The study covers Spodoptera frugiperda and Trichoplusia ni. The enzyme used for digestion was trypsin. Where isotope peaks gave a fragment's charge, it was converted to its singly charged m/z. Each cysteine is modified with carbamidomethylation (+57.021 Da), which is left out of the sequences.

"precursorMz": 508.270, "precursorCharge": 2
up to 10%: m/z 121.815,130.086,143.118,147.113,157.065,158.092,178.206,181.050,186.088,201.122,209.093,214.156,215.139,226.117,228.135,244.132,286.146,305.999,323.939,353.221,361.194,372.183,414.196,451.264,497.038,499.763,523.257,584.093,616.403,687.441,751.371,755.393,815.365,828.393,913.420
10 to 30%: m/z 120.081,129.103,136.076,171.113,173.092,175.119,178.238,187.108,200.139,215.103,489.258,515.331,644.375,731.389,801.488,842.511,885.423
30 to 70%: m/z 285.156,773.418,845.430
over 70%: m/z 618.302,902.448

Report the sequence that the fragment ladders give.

The precursor at m/z 508.270, charge 2+, has a neutral mass of 1014.525 Da.

y ladder, read from the C-terminal end, beginning with water plus a proton (19.018):
y1 175.119: +156.101 = R
y2 361.194: +186.075 = W
y3 489.258: +128.064 = Q
y4 618.302: +129.044 = E
y5 731.389: +113.087 = L/I
y6 845.430: +114.041 = N
y7 902.448: +57.018 = G
How far from the last y ion to MH+? 113.08 = L/I

Stepping through the b ions from the N-terminus, beginning from a proton (1.007):
b2 171.113: +170.106 = possibly A + V, or G + L/I
b3 285.156: +114.043 = N

The peptide comes out as LGNIEQWR, calculated mass 1014.525 Da. The masses do not tell L from I, so that choice is not read from the ladders.

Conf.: 0.99
Peaks accounted for:
mz,ion
143.118,a2
158.092,y1-NH3
171.113,b2
175.119,y1
200.139,internal NI-CO
228.135,internal NI
285.156,b3
361.194,y2
489.258,y3
499.763,prec-NH3^2
618.302,y4
731.389,y5
828.393,y6-NH3
845.430,y6
885.423,y7-NH3
902.448,y7